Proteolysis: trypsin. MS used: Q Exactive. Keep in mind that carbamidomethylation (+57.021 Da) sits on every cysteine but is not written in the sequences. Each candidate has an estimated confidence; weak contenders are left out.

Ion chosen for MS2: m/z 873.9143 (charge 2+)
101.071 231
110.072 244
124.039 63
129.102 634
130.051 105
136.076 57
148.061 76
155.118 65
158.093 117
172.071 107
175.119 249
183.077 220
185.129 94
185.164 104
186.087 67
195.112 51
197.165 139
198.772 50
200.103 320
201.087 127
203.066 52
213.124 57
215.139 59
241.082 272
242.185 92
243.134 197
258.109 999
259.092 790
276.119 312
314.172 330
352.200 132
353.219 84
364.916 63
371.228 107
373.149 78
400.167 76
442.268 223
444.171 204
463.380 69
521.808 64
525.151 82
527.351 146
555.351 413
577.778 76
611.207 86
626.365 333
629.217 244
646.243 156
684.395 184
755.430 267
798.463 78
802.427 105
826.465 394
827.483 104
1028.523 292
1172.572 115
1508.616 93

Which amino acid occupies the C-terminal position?
The residue is glutamate (E).

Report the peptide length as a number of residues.
A total of 17 residues.

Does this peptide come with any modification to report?
Negative.

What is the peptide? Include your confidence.
KLEALEAASDSGNNAQE
Confidence: firm, 99%

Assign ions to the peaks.
Q immonium = 101.071 | y1-H2O = 130.051 | y1 = 148.061 | internal NA-CO = 158.093 | internal GN = 172.071 | internal EA-H2O = 183.077 | internal AL = 185.129 | internal NA = 186.087 | internal AQ = 200.103 | internal EA = 201.087 | internal SD = 203.066 | internal LE-CO = 215.139 | b2 = 242.185 | internal LE = 243.134 | y2-H2O = 258.109 | y2-NH3 = 259.092 | y2 = 276.119 | internal LEA = 314.172 | b3-H2O = 353.219 | b3 = 371.228 | internal SGNN = 373.149 | b4 = 442.268 | y4-NH3 = 444.171 | b5 = 555.351 | b12-H2O++ = 577.778 | b6 = 684.395 | b7 = 755.430 | b8 = 826.465 | b10 = 1028.523 | b12 = 1172.572